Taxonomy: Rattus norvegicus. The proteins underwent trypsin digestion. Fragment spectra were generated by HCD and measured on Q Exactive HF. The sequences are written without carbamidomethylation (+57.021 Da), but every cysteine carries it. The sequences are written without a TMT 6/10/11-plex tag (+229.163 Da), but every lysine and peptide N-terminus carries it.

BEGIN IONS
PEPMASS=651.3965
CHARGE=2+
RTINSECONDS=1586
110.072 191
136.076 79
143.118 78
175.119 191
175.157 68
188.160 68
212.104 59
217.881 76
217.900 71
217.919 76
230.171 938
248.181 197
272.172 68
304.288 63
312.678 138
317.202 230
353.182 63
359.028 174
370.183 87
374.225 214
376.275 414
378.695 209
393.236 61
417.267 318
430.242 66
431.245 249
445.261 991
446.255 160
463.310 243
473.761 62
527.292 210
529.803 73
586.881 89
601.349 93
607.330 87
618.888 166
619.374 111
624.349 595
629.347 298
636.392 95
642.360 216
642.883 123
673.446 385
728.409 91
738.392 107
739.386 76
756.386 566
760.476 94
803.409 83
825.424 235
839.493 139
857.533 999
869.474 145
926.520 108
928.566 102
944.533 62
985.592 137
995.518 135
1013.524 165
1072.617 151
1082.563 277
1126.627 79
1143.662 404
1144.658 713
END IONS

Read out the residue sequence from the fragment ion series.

The neutral mass calculated from the precursor m/z 651.3965 and charge 2+ is 1300.778 Da.

y-ion ladder, read starting at the C-terminus, from H2O plus a proton (19.018):
y1 376.275: +357.257 = K(+229.16)
y2 463.310: +87.035 = S
y4 673.446: +210.136 = a gap (could be L/I + P, in either order)
y5 760.476: +87.030 = S
y6 857.533: +97.057 = P
y7 928.566: +71.033 = A
y8 985.592: +57.026 = G
Final y -> MH+: 316.19 = S with the terminal +229.16

b ladder from the N-terminus, baseline proton = 1.007:
b1 317.202: +316.195 = S with the terminal +229.16
b2 374.225: +57.023 = G
b3 445.261: +71.036 = A
b5 629.347: +184.086 = a gap (could be P + S, in either order)
b7 839.493: +210.146 = a gap (could be L/I + P, in either order)
b8 926.520: +87.027 = S
Remainder from the last b ion to MH+ minus water: 357.26 = K(+229.16)

Putting the steps together: SGAPS[210.146]SK. This is not a full sequence.

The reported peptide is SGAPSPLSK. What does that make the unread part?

The gap of 210.146 is PL, calculated 210.137.
Total: 1300.776 Da calculated, 1300.778 Da from the precursor.

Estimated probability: 99%
Matched peaks: intact tag 230.171; b1 317.202; int. APSP 353.182; b2 374.225; y1 376.275; a3 417.267; b3 445.261; y2 463.310; a5 601.349; b5 629.347; precursor-NH3^2 642.883; y4 673.446; y5 760.476; b7 839.493; y6 857.533; b8 926.520; y7 928.566; y8 985.592